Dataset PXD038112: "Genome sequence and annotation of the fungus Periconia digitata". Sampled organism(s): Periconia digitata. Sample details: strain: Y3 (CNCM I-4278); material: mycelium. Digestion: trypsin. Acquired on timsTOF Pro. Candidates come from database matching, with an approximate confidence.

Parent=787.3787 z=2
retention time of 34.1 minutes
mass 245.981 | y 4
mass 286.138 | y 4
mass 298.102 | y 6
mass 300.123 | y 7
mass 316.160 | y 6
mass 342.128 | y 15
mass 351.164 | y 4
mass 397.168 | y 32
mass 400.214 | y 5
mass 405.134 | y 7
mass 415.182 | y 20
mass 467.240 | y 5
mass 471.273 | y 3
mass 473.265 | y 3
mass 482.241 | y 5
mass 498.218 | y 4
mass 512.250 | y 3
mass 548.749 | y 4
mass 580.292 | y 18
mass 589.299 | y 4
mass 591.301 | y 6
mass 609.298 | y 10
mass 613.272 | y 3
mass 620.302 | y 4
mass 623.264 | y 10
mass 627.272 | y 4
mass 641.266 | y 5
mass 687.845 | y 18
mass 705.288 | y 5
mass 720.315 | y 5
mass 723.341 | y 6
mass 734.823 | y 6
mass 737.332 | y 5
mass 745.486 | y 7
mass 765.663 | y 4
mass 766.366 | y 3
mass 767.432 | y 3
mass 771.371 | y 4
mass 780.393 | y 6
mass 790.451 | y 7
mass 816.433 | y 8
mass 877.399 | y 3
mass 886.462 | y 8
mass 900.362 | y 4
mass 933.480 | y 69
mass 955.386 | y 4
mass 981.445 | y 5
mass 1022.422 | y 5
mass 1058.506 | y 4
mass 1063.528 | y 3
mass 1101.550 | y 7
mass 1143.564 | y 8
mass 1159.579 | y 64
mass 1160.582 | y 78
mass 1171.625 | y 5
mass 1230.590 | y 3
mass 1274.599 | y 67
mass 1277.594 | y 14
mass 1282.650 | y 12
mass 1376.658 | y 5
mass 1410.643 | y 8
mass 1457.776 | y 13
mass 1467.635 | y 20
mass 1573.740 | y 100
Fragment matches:
609.30  y(4)
723.34  y(5)
933.48  y(7)
467.24  y(7)^2
1159.58  y(9)
580.29  y(9)^2
1274.60  y(10)
415.18  b(4)
641.27  b(6)
316.16  y(2)-17
591.30  y(4)-18
397.17  b(4)-18
623.26  b(6)-18
720.32  b(7)-18
1410.64  b(12)-17
1573.74  prec
286.14  AVD internal
342.13  DPE internal
1160.58  y(9) M+1
Leading candidate: EAVDPEPINEFWK [80%]; else something unlisted [20%]
Measured neutral mass: 1572.743 Da